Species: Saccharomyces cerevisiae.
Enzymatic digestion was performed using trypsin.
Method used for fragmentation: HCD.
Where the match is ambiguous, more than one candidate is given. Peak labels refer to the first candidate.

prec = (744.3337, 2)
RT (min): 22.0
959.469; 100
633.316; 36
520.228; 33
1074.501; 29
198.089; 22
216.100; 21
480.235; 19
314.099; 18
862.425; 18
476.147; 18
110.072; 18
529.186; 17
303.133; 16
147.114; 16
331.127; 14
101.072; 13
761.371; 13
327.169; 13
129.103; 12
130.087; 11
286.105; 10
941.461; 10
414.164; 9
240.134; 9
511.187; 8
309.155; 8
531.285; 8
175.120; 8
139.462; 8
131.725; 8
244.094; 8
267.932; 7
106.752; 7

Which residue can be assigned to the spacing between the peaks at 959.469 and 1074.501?
Gap 115.032: aspartate (D), residue mass 115.027.

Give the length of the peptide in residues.
13 residues.

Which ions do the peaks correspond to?
101.072 = immonium Q | 129.103 = y1-H2O | 130.087 = y1-NH3 | 147.114 = y1 | 198.089 = SQ-H2O internal | 216.100 = SQ internal | 244.094 = QD internal | 286.105 = b3 | 303.133 = SSQ internal | 309.155 = PTQ-H2O internal | 327.169 = PTQ internal | 331.127 = SQD internal | 414.164 = b4 | 480.235 = y8(2+) | 520.228 = y4 | 529.186 = b5 | 633.316 = y5 | 761.371 = y6 | 862.425 = y7 | 941.461 = y8-H2O | 959.469 = y8 | 1074.501 = y9

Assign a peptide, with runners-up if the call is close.
(-17.03)-QSSQDPTQLDEEK - confident

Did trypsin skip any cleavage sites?
There are none.

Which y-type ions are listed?
y1, y4, y5, y6, y7, y8 and y9.

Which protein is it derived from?
Protein TOM71 (TOM71, P38825), residues 533 to 545.

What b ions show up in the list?
b3, b4 and b5.